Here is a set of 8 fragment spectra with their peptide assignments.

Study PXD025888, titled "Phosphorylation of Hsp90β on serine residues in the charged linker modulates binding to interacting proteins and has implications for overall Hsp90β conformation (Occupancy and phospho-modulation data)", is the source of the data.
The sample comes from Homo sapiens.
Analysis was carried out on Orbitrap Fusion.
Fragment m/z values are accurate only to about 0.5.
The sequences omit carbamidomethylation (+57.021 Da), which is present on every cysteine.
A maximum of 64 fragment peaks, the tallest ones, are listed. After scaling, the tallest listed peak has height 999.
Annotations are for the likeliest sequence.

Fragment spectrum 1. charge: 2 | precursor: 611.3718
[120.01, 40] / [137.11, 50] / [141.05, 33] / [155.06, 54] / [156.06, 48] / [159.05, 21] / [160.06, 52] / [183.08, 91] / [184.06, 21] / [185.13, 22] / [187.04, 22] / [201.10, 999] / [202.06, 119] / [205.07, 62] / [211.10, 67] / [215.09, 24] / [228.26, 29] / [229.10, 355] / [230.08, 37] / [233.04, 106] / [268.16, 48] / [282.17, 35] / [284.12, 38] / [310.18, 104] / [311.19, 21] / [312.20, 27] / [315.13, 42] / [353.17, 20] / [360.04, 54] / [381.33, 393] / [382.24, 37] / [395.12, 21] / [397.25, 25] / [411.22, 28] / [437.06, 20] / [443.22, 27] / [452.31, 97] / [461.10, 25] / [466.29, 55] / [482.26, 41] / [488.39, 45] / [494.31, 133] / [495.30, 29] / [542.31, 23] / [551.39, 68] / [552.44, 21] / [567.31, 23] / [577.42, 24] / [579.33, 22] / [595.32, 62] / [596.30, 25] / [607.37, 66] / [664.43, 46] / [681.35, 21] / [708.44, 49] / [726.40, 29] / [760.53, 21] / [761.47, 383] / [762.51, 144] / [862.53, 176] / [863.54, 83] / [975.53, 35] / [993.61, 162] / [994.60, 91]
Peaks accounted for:
155.06 → y1
268.16 → y2
381.33 → y3
452.31 → y4
551.39 → y5
664.43 → y6
761.47 → y7
862.53 → y8
993.61 → y9
229.10 → b2
360.04 → b3
461.10 → b4
137.11 → y1-H2O
975.53 → y9-H2O
211.10 → b2-H2O
443.22 → b4-H2O
201.10 → a2
382.24 → y3 isotope
552.44 → y5 isotope
762.51 → y7 isotope
863.54 → y8 isotope
994.60 → y9 isotope
ID: DIMTPLVALLK[Label:13C(6)15N(2)]
Posterior probability: 99%
Other candidates: nothing close
PTMs: a heavy SILAC label on K11 | Intensity explained: 66% | Residues whose order the peaks leave open: D1-I2

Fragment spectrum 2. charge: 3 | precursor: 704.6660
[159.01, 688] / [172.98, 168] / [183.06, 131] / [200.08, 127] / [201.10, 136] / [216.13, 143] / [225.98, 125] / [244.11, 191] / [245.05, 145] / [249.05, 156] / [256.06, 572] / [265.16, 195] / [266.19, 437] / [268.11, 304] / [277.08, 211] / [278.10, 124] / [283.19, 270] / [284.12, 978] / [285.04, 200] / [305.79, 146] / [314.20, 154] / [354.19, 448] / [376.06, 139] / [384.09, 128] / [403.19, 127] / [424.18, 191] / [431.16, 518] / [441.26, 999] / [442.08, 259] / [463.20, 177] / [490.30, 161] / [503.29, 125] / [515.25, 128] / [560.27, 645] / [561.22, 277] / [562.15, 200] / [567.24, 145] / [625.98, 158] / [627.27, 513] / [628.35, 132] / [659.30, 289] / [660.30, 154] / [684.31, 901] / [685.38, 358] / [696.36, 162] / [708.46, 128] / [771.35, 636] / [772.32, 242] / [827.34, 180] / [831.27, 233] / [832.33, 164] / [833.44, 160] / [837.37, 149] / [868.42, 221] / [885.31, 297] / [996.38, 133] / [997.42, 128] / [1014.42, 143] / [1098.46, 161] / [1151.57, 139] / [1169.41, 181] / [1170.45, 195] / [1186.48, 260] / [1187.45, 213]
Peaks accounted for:
283.19 → y2
354.19 → y3
441.26 → y4
627.27 → y5
314.20 → y5 2+
684.31 → y6
771.35 → y7
885.31 → y8
1014.42 → y9
1186.48 → y11
268.11 → b2
183.06 → b3 2+
827.34 → b6
1098.46 → b9
265.16 → y2-H2O
424.18 → y4-NH3
996.38 → y9-H2O
159.01 → W immonium
442.08 → y4 isotope
628.35 → y5 isotope
685.38 → y6 isotope
772.32 → y7 isotope
1187.45 → y11 isotope
ID: MK[Label:13C(6)15N(2)]PWFEVGDENSGWSAQK[Label:13C(6)15N(2)]
Posterior probability: 99%
Other candidates: nothing close
PTMs: a heavy SILAC label on K2 and a heavy SILAC label on K18 | Intensity explained: 46% | Residues whose order the peaks leave open: M1-K2, W4-E6, G8-D9, Q17-K18

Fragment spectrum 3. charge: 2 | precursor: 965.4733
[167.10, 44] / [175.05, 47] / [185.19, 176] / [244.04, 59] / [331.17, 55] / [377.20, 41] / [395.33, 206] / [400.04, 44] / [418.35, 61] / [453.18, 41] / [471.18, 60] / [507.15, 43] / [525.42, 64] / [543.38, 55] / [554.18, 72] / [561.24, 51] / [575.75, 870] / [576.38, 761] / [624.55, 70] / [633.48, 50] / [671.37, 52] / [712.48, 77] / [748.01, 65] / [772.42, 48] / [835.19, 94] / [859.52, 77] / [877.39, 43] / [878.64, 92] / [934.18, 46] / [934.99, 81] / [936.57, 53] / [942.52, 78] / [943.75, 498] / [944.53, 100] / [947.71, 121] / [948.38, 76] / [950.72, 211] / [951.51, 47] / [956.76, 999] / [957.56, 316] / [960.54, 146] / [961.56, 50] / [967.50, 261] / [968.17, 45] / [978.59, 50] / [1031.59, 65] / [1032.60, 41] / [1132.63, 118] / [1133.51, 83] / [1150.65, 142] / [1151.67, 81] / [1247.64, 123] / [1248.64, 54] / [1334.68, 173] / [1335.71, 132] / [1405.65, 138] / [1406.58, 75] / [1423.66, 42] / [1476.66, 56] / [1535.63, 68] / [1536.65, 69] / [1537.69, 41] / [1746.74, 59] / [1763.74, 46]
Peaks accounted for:
185.19 → y1
395.33 → y3
877.39 → y7
978.59 → y8
525.42 → y9 2+
1150.65 → y10
575.75 → y10 2+
633.48 → y11 2+
1423.66 → y13
712.48 → y13 2+
748.01 → y14 2+
835.19 → y16 2+
878.64 → y17 2+
175.05 → b2
507.15 → b6
1535.63 → b16
167.10 → y1-H2O
377.20 → y3-H2O
543.38 → y4-H2O
671.37 → y5-H2O
772.42 → y6-H2O
859.52 → y7-H2O
960.54 → y8-H2O
1031.59 → y9-H2O
1132.63 → y10-H2O
1247.64 → y11-H2O
1334.68 → y12-H2O
1405.65 → y13-H2O
244.04 → b3-H2O
331.17 → b4-H2O
418.35 → b5-H2O
956.76 → p-H2O 2+
1133.51 → y10-H2O isotope
1151.67 → y10 isotope
1335.71 → y12-H2O isotope
1406.58 → y13-H2O isotope
1536.65 → b16 isotope
ID: SSSSSAASDTATSTQR[Label:13C(6)15N(4)]PLR[Label:13C(6)15N(4)]
Posterior probability: 99%
Other candidates: nothing close
PTMs: a heavy SILAC label on R16 and a heavy SILAC label on R19 | Intensity explained: 59% | Residues whose order the peaks leave open: A7-S8, S13-R16, P17-L18

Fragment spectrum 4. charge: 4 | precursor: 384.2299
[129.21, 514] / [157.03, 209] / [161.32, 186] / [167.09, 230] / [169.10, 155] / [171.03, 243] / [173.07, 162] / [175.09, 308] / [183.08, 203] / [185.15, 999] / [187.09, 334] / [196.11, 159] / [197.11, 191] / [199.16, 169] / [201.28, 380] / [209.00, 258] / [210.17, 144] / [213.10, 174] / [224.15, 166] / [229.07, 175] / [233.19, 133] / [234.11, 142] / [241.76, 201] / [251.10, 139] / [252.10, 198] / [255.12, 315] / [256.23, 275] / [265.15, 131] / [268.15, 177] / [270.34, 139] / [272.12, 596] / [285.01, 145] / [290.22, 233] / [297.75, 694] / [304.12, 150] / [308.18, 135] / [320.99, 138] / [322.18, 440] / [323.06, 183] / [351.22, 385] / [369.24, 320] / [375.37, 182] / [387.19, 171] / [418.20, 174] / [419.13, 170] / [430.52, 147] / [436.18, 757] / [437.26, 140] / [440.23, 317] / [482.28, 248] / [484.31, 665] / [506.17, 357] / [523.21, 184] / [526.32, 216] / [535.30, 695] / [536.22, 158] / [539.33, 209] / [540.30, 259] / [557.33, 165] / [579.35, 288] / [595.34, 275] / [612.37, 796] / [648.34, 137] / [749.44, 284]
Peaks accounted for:
185.15 → y1
322.18 → y2
436.18 → y3
535.30 → y4
648.34 → y5
749.44 → y6
375.37 → y6 2+
440.23 → y7 2+
387.19 → b3
557.33 → b5
167.09 → y1-H2O
418.20 → y3-H2O
233.19 → b2-NH3
369.24 → b3-H2O
540.30 → b5-NH3
437.26 → y3 isotope
536.22 → y4 isotope
ID: K[Label:13C(6)15N(2)]LHAVVETLVNHR[Label:13C(6)15N(4)]
Posterior probability: 99%
Other candidates: nothing close
PTMs: a heavy SILAC label on K1 and a heavy SILAC label on R13 | Intensity explained: 32% | Residues whose order the peaks leave open: K1-H3, A4-V5

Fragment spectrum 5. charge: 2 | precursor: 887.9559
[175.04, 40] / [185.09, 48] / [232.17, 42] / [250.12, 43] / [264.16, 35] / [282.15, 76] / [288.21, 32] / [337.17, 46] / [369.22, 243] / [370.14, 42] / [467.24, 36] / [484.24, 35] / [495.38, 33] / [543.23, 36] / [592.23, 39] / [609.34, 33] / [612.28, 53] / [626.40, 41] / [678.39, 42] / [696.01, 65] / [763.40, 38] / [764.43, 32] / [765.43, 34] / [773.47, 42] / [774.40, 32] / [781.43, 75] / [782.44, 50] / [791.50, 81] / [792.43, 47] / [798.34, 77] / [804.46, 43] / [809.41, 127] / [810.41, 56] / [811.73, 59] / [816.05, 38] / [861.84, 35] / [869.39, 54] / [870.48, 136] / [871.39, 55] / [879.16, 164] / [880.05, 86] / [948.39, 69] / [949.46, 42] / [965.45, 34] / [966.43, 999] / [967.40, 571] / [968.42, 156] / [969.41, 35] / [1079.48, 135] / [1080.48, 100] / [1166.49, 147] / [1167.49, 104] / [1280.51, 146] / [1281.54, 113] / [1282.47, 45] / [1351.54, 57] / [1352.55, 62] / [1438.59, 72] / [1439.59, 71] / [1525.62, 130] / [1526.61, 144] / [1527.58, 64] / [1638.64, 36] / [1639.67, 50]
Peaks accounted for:
185.09 → y1
282.15 → y2
369.22 → y3
484.24 → y4
612.28 → y5
798.34 → y7
869.39 → y8
966.43 → y9
1079.48 → y10
1166.49 → y11
1280.51 → y12
1351.54 → y13
1438.59 → y14
1525.62 → y15
763.40 → y15 2+
1638.64 → y16
250.12 → b2
337.17 → b3
495.38 → b5
609.34 → b6
809.41 → b8
264.16 → y2-H2O
948.39 → y9-H2O
232.17 → b2-H2O
592.23 → b6-NH3
678.39 → b7-H2O
791.50 → b8-H2O
879.16 → p-H2O 2+
370.14 → y3 isotope
810.41 → b8 isotope
967.40 → y9 isotope
1080.48 → y10 isotope
1167.49 → y11 isotope
1281.54 → y12 isotope
1439.59 → y14 isotope
1526.61 → y15 isotope
ID: K[Label:13C(6)15N(2)]LSSANSLPAGEQDSPR[Label:13C(6)15N(4)]
Posterior probability: 99%
Other candidates: nothing close
PTMs: a heavy SILAC label on K1 and a heavy SILAC label on R17 | Intensity explained: 74% | Residues whose order the peaks leave open: G11-E12

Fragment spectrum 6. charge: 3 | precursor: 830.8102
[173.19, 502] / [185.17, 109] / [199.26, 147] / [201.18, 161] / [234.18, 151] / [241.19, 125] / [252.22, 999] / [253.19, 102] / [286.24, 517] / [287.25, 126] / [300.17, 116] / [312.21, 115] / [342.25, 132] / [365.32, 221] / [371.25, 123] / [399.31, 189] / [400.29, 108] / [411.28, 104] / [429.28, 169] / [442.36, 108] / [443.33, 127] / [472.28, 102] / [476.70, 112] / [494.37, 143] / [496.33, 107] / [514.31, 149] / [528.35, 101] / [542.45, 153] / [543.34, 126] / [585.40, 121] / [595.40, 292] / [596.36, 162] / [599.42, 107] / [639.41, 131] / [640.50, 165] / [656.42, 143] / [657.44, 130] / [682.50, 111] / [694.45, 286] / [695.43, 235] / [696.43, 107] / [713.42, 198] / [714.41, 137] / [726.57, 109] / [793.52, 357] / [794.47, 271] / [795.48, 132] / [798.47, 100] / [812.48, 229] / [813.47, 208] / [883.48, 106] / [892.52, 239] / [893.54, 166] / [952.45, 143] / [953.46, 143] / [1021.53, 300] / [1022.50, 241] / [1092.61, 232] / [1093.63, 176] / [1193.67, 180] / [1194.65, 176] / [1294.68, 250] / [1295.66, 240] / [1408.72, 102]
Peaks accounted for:
252.22 → y2
365.32 → y3
494.37 → y4
595.40 → y5
694.45 → y6
793.52 → y7
892.52 → y8
1021.53 → y9
1092.61 → y10
1193.67 → y11
1294.68 → y12
173.19 → b2
286.24 → b3
399.31 → b4
514.31 → b5
585.40 → b6
656.42 → b7
713.42 → b8
812.48 → b9
883.48 → b10
542.45 → b12 2+
234.18 → y2-H2O
496.33 → b5-H2O
952.45 → b11-H2O
640.50 → b14-H2O 2+
726.57 → b16-H2O 2+
371.25 → a4
893.54 → y8 isotope
1022.50 → y9 isotope
1093.63 → y10 isotope
1295.66 → y12 isotope
ID: TALLDAAGVASLLTTAEVVVTEIPK[Label:13C(6)15N(2)]
Posterior probability: 99%
Other candidates: nothing close
PTMs: a heavy SILAC label on K25 | Intensity explained: 63% | Residues whose order the peaks leave open: T1-A2, S11-L12, P24-K25

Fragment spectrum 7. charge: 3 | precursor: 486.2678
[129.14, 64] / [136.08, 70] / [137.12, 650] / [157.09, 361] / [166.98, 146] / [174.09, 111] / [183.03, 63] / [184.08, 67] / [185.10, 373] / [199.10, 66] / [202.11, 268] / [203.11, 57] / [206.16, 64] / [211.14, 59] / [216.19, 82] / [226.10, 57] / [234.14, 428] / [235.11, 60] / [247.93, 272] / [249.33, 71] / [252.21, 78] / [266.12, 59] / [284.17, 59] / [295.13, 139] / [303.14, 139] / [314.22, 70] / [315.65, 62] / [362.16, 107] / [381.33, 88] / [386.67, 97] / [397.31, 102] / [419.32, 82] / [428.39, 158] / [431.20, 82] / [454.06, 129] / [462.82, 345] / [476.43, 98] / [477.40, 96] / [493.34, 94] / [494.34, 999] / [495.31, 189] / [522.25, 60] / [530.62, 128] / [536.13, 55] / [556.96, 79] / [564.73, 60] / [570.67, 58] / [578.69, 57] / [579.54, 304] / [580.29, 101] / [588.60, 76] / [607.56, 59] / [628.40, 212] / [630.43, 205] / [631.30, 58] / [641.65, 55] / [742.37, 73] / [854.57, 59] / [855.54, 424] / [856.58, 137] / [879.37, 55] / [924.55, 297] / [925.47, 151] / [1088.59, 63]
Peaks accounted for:
185.10 → y1
284.17 → y2
397.31 → y3
199.10 → y3 2+
494.34 → y4
630.43 → y5
855.54 → y7
428.39 → y7 2+
202.11 → b2
266.12 → y2-H2O
924.55 → y8-H3PO4
462.82 → y8-H3PO4 2+
184.08 → b2-H2O
174.09 → a2
579.54 → y10-H3PO4 2+ or y9 2+
495.31 → y4 isotope
631.30 → y5 isotope
856.58 → y7 isotope
925.47 → y8-H3PO4 isotope
ID: SNPK[Label:13C(6)15N(2)]S[Phospho]PQK[Label:13C(6)15N(2)]PIVR[Label:13C(6)15N(4)]
Posterior probability: 99%
Other candidates: nothing close
PTMs: a heavy SILAC label on K4, phosphorylation on S5, a heavy SILAC label on K8 and a heavy SILAC label on R12 | Intensity explained: 46% | Residues whose order the peaks leave open: S1-N2, P3-S5, P6-Q7

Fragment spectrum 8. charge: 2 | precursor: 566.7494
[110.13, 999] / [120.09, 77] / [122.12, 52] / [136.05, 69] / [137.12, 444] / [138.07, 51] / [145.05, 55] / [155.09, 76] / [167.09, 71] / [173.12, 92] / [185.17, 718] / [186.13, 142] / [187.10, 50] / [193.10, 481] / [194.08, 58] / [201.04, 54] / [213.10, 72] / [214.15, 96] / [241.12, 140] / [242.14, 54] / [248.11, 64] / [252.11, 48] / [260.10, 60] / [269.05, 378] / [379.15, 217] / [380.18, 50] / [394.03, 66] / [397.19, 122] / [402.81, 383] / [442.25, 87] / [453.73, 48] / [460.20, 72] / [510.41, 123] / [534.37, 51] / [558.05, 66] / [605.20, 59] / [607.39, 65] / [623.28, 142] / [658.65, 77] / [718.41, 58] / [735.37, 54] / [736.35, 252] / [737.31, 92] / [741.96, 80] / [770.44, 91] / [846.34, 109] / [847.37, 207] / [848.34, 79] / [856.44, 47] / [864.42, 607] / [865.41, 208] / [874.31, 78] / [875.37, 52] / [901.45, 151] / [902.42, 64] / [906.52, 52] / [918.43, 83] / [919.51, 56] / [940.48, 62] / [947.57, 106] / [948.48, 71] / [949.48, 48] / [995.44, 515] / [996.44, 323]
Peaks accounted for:
185.17 → y1
460.20 → y3
623.28 → y4
736.35 → y5
864.42 → y6
995.44 → y7
269.05 → b2
397.19 → b3
510.41 → b4
167.09 → y1-H2O
442.25 → y3-H2O
605.20 → y4-H2O
718.41 → y5-H2O
846.34 → y6-H2O
847.37 → y6-NH3
252.11 → b2-NH3
379.15 → b3-H2O
241.12 → a2
136.05 → Y immonium
737.31 → y5 isotope
848.34 → y6-NH3 isotope
865.41 → y6 isotope
996.44 → y7 isotope
ID: HMQLYCDR[Label:13C(6)15N(4)]
Posterior probability: 99%
Other candidates: nothing close
PTMs: a heavy SILAC label on R8 | Intensity explained: 49% | Residues whose order the peaks leave open: C6-D7